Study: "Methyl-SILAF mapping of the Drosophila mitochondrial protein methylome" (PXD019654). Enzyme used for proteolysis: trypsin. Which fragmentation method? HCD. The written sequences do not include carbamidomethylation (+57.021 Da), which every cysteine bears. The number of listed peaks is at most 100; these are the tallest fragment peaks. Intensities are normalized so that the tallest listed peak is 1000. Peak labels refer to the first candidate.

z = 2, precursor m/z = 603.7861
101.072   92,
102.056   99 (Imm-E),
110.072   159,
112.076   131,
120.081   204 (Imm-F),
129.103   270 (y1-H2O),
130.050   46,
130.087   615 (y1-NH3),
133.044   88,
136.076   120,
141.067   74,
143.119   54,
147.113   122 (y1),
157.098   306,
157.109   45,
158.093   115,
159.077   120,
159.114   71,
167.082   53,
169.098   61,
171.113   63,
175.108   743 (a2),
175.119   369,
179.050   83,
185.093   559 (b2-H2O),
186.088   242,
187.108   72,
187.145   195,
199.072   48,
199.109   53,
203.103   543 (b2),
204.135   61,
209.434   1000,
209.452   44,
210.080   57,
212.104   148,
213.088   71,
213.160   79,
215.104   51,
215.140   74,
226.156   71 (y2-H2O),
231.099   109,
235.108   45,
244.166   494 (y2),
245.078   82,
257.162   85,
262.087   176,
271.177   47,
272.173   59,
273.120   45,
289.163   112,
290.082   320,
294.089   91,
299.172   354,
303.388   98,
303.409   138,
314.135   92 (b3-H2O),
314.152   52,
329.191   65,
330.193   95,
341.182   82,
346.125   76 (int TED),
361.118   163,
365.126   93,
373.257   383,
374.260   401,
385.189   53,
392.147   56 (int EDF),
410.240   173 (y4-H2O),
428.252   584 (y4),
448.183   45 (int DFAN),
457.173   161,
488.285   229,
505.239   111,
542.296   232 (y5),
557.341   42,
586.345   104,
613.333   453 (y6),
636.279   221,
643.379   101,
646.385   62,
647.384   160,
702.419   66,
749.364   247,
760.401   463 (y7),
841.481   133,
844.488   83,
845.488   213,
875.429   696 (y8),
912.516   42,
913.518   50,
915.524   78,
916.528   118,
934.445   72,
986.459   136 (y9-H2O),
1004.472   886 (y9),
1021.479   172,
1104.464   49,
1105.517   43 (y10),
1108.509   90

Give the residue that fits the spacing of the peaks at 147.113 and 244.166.
The residue mass of proline (P) is 97.053, which matches the gap of 97.053.

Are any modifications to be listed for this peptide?
None.

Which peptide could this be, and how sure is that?
TTEDFANPSPK (0.99)

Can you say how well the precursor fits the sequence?
The theoretical value, m/z 603.7855, yields a relative error of +1.0 ppm.

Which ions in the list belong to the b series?
b2.

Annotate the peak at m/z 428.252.
Assignment for m/z 428.252: y4, i.e. the last 4 residues (PSPK), charge 1+.